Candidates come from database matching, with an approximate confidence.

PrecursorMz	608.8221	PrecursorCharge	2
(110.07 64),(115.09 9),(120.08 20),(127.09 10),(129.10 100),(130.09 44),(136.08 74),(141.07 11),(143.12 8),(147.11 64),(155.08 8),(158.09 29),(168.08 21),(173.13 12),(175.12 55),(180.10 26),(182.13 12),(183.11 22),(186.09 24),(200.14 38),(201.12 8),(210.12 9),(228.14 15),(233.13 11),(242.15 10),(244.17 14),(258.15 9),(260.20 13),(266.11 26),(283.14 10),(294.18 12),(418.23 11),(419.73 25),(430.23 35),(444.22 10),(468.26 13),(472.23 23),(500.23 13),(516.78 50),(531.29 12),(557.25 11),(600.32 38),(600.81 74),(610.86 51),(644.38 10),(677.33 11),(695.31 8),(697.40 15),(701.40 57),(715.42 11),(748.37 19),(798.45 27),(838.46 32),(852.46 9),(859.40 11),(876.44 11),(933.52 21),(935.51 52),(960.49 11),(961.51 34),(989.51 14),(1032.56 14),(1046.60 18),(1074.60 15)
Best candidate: QVLQAMQAAEK
P(correct): 0.99
Modifications: none | Chemical formula: C51H89N15O17S | Theoretical neutral mass: 1215.6282 Da | Error: +1.2 ppm | Intensity explained: 22% | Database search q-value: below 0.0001 | Precursor neutral mass: 1215.630 Da | Order not fixed by the main ion series: Q1-V2, L3-Q4, M6-Q7, A8-E10
Interpreted peaks: [(147.11, "y1"), (418.23, "y4"), (677.33, "y6"), (748.37, "y7"), (989.51, "y9"), (228.14, "b2"), (129.10, "y1-H2O"), (130.09, "y1-NH3"), (258.15, "y2-H2O"), (859.40, "y8-NH3"), (210.12, "b2-H2O"), (200.14, "a2")]

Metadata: Enzymatic digestion was performed using trypsin. Fragmented by HCD.